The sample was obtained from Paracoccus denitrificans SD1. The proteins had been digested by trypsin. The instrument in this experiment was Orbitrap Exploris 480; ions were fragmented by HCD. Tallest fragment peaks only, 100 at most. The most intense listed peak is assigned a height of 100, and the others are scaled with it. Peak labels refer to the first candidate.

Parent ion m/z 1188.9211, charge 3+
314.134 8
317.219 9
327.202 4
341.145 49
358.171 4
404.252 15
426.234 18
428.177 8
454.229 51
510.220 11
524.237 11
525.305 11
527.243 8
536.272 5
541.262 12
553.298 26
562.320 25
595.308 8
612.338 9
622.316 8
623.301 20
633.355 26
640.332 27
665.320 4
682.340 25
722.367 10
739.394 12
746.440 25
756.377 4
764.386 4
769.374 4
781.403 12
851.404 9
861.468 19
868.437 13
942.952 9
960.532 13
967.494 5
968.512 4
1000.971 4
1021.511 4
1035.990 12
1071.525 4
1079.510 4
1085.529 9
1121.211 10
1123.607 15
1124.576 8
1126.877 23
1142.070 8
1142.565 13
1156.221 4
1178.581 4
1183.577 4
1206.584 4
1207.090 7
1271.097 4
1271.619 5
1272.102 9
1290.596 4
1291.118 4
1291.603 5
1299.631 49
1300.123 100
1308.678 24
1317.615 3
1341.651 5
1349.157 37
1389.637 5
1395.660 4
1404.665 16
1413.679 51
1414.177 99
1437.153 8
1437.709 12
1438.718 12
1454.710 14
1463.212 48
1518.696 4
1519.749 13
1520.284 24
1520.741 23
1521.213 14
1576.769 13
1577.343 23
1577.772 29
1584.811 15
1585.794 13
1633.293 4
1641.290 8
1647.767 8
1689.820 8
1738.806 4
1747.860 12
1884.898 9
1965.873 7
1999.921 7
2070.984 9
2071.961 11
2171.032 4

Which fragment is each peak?
* 317.219 = y(3)
* 404.252 = y(4)
* 562.320 = y(6)
* 633.355 = y(7)
* 746.440 = y(8)
* 861.468 = y(9)
* 960.532 = y(10)
* 1123.607 = y(11)
* 1308.678 = y(13)
* 1437.709 = y(14)
* 1584.811 = y(15)
* 1747.860 = y(16)
* 1884.898 = y(17)
* 942.952 = y(17)++
* 1999.921 = y(18)
* 2070.984 = y(19)
* 1035.990 = y(19)++
* 1085.529 = y(20)++
* 1142.070 = y(21)++
* 1206.584 = y(22)++
* 1271.097 = y(23)++
* 1299.631 = y(24)++
* 1349.157 = y(25)++
* 1413.679 = y(26)++
* 1463.212 = y(27)++
* 1519.749 = y(28)++
* 1576.769 = y(29)++
* 1641.290 = y(30)++
* 1689.820 = y(31)++
* 1126.877 = y(31)+++
* 527.243 = b(5)
* 640.332 = b(6)
* 739.394 = b(7)
* 868.437 = b(8)
* 967.494 = b(9)
* 553.298 = y(11)-H2O++
* 1290.596 = y(24)-H2O++
* 1291.118 = y(24)-NH3++
* 1404.665 = y(26)-H2O++
* 1454.710 = y(27)-NH3++
* 510.220 = b(5)-NH3
* 622.316 = b(6)-H2O
* 623.301 = b(6)-NH3
* 722.367 = b(7)-NH3
* 851.404 = b(8)-NH3
* 612.338 = a(6)
* 314.134 = internal-SPE
* 327.202 = internal-NLV
* 341.145 = internal-PEN
* 428.177 = internal-SPEN
* 454.229 = internal-PENL
* 682.340 = internal-PENLVE
* 1142.565 = y(21)++ 13C
* 1207.090 = y(22)++ 13C
* 1300.123 = y(24)++ 13C
* 1414.177 = y(26)++ 13C
* 1438.718 = y(14) 13C

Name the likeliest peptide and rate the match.
VSPENLVEVGEEIVADHYFEGQYVDIAGTSIGK
Confidence: 0.99